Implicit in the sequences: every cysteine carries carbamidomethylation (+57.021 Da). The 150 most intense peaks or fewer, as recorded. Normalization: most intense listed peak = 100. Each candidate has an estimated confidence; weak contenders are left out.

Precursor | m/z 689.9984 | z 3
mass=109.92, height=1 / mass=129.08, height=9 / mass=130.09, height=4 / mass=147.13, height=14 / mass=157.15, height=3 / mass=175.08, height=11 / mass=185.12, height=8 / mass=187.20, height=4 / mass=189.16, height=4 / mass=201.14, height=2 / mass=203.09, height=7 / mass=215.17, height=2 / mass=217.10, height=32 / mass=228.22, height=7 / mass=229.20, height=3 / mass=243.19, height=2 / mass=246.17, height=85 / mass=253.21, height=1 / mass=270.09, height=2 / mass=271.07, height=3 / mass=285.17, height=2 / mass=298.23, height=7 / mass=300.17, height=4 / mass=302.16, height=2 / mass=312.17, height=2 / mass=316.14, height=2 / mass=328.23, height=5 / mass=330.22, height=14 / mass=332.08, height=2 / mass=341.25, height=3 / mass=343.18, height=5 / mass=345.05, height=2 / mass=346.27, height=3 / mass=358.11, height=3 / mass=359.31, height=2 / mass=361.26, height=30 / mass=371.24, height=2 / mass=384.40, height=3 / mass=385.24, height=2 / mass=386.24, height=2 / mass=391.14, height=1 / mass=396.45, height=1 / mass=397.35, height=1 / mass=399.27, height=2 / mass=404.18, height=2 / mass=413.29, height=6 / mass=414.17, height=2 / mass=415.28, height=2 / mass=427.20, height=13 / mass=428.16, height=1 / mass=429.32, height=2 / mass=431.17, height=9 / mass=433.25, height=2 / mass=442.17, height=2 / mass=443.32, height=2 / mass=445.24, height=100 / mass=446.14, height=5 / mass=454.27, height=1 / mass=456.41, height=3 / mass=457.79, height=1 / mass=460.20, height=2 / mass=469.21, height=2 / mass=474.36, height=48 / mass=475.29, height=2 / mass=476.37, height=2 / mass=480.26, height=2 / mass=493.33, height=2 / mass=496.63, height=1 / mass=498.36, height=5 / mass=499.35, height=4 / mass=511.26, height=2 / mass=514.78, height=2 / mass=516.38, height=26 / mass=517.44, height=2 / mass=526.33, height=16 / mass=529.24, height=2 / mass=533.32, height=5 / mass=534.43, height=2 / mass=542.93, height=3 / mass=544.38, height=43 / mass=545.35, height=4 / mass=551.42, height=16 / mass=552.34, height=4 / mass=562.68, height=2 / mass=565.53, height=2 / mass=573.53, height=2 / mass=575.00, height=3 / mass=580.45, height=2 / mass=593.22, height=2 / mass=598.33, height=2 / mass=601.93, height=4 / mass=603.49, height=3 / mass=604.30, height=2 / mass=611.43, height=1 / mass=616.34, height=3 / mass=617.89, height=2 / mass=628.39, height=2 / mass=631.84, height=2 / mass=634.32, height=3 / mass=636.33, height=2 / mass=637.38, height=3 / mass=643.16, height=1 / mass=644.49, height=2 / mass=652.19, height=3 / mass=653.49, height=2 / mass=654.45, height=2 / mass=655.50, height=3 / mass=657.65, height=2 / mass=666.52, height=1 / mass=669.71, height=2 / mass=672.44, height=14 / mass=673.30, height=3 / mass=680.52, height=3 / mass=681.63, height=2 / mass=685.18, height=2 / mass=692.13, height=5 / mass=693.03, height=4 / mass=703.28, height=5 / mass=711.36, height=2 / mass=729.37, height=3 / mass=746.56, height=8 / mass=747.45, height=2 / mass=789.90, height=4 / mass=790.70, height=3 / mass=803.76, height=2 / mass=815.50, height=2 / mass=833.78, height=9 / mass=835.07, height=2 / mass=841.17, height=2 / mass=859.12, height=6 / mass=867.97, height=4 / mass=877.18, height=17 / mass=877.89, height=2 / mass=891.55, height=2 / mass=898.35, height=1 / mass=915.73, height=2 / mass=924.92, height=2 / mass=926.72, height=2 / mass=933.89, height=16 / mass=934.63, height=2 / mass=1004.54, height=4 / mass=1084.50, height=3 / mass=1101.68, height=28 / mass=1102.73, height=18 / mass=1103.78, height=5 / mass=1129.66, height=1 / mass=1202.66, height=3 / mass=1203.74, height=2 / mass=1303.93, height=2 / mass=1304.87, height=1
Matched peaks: 217.10 [y3 2+] | 533.32 [y4] | 474.36 [y8 2+] | 1004.54 [y9] | 1101.68 [y10] | 551.42 [y10 2+] | 1202.66 [y11] | 601.93 [y11 2+] | 746.56 [y14 2+] | 789.90 [y15 2+] | 833.78 [y16 2+] | 877.18 [y17 2+] | 933.89 [y18 2+] | 203.09 [b2] | 316.14 [b3] | 516.38 [y4-NH3] | 185.12 [b2-H2O] | 298.23 [b3-H2O] | 175.08 [a2] | 517.44 [y4-NH3 isotope] | 534.43 [y4 isotope] | 1102.73 [y10 isotope] | 1203.74 [y11 isotope]
ID: TTLSSSSTTTPGGNQDTKRE
Reliability: 99%
Other possibilities: none close
Molecular formula: C81H138N26O37
Calculated mass: 2066.9716 Da
Precursor error: +0.8 ppm
Explained intensity: 31%
Backbone bonds with an ion: 11 of 19
Taxon: Toxoplasma gondii
Neutral mass: 2066.973 Da
Residues whose order the peaks leave open: S7-T9, G13-D16, K18-E20

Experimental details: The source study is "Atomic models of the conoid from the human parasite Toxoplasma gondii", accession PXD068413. Sample source (organism): Toxoplasma gondii. The sample was digested using trypsin. The instrument in this experiment was Orbitrap Eclipse. Fragment tolerance: 0.5 m/z.